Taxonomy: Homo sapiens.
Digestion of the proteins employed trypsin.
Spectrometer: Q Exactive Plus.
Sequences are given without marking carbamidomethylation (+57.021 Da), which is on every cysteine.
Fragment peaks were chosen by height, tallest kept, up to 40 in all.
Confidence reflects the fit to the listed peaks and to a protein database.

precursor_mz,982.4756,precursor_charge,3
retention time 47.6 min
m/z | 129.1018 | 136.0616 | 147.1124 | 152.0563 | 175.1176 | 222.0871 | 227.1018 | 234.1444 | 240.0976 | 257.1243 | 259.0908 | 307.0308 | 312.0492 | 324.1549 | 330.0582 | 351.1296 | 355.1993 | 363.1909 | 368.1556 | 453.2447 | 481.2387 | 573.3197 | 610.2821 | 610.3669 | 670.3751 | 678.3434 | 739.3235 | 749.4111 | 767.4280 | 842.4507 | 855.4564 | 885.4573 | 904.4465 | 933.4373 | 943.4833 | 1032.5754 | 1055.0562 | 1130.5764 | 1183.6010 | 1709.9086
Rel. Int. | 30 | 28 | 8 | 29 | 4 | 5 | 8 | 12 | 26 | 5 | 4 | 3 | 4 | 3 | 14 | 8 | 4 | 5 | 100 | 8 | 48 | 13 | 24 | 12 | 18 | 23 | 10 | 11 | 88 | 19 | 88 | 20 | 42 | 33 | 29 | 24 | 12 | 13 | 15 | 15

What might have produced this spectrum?
(pyro)-QQQLEEEAAKPPEPEKPVS(ph)PPPIESK
Reliability: confident
Close rivals: none close

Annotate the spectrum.
368.1556 [b3] | 767.4280 [y7] | 855.4564 [y16-H3PO4^2] | 481.2387 [b4] | 904.4465 [y16^2] | 129.1018 [y1-H2O] | 240.0976 [b2] | 610.2821 [b5] | 1032.5754 [y10-H3PO4] | 678.3434 [int. PPEPEK] | 670.3751 [y6] | 1709.9086 [y16-H3PO4] | 573.3197 [y5] | 234.1444 [y2] | 1055.0562 [y20-H3PO4^2] | 749.4111 [y7-H2O] | 739.3235 [b6] | 351.1296 [b3-NH3] | 227.1018 [int. PE] | 453.2447 [a4] | 147.1124 [y1] | 363.1909 [y3] | 257.1243 [int. QQ] | 222.0871 [b2-H2O] | 259.0908 [int. EE] | 355.1993 [int. PEK] | 324.1549 [int. PPE]

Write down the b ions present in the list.
b2, b3, b4, b5 and b6.

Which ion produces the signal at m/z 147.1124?
The peak at m/z 147.1124 comes from y1, that is, the last residue (K), charge 1+.

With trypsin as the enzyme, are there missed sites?
Count: 0.